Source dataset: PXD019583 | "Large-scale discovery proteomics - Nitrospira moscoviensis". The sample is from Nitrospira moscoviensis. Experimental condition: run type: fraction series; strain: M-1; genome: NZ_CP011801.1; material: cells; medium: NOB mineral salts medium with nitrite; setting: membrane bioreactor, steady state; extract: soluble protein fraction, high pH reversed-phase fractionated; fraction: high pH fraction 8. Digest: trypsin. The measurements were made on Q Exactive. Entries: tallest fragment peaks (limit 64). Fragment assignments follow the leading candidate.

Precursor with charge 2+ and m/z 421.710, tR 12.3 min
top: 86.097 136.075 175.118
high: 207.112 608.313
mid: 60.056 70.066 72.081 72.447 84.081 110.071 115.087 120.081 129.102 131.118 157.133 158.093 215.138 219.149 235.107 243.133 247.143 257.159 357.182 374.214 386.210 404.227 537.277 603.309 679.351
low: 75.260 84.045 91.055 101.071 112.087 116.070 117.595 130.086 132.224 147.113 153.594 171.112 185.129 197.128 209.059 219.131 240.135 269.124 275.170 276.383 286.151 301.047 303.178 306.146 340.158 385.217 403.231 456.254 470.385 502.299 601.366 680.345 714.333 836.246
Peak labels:
175.12  y1
303.18  y2
374.21  y3
537.28  y4
608.31  y5
679.35  y6
235.11  b2
306.15  b3
158.09  y1-NH3
286.15  y2-NH3
207.11  a2
84.05  immonium Q-NH3
101.07  immonium Q
112.09  immonium R-NH3
136.08  immonium Y
Possible sequences:
1. YAAYAQR (very high, 99%)
Modifications: none; Theoretical neutral mass: 841.4083 Da; Bond coverage: 6 of 6; Protein's organism: Nitrospira moscoviensis; Neutral mass: 841.405 Da